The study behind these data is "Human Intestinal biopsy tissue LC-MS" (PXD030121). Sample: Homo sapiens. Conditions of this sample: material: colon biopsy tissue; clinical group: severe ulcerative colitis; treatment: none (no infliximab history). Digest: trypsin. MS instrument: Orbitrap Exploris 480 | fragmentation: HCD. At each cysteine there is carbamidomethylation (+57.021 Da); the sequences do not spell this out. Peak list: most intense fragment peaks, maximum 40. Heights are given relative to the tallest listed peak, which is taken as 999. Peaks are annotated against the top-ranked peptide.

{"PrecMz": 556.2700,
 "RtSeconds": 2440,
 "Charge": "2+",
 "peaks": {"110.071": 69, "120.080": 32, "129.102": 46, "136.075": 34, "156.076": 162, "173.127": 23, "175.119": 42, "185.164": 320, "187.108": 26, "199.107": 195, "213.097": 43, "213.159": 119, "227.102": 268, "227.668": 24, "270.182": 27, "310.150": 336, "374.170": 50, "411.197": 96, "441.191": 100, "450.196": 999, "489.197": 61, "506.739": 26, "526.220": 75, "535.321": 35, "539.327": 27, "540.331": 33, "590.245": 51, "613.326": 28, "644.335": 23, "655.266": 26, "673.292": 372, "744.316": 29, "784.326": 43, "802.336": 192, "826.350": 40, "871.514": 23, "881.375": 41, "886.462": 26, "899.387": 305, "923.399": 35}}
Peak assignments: 156.08 y1 +H | 213.10 y2 +G | 310.15 y3 +P | 411.20 y4 +T | 526.22 y5 +D | 673.29 y6 +F | 802.34 y7 +E | 899.39 y8 +P | 450.20 y8(2+) | 506.74 y9(2+) +L | 213.16 b2 +VL | 784.33 y7-H2O | 881.38 y8-H2O | 441.19 y8-H2O(2+) | 185.16 a2 | 199.11 internal TP | 227.10 internal PE | 374.17 internal PEF | 489.20 internal PEFD | 590.25 internal PEFDT | 110.07 H immonium | 120.08 F immonium
Candidate peptides:
#1 VLPEFDTPGH, 0.99
PTMs: none; Monoisotopic mass: 1110.5346 Da; Mass error: -8.2 ppm; Intensity explained: 88%; Bonds covered: 9 of 9; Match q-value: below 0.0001; Protein match: Beta-hexosaminidase subunit beta (HEXB, P07686); Protein positions: 285-294; Observed mass: 1110.525 Da